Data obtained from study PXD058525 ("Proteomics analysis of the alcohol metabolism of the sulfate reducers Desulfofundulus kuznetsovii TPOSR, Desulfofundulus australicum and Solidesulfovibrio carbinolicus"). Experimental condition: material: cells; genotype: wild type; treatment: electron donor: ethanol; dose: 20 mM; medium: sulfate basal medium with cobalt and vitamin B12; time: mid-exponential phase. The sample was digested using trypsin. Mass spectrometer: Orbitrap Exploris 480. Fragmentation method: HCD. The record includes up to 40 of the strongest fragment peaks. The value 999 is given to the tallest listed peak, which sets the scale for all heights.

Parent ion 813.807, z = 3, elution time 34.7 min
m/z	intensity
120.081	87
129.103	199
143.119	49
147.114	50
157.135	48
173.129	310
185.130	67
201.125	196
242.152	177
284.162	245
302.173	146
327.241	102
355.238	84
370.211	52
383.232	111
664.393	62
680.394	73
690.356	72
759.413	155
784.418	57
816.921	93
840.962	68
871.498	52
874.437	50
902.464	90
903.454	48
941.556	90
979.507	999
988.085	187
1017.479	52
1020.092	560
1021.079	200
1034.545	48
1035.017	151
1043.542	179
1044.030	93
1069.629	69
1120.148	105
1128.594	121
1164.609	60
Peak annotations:
1020.092 → y18^2+
173.129 → a2
284.162 → b3-18
129.103 → y1-18
201.125 → b2
988.085 → y18-64^2+
302.173 → b3
383.232 → b4-18
1120.148 → y20^2+
680.394 → b7-18
1069.629 → y19^2+
664.393 → y11^2+
871.498 → y15^2+
147.114 → y1
Proposed peptides:
#1 TVTVPSITVVDVRPEM(ox)NLILVK: 0.90
Mods: oxidation on M16 | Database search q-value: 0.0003 | Protein: Large ribosomal subunit protein uL3 (rplC, A0A4P6HMJ8) | Residues: 172-193 | Stretches of unproven order: T1-V2, P5-I7, T8-D11, V12-V21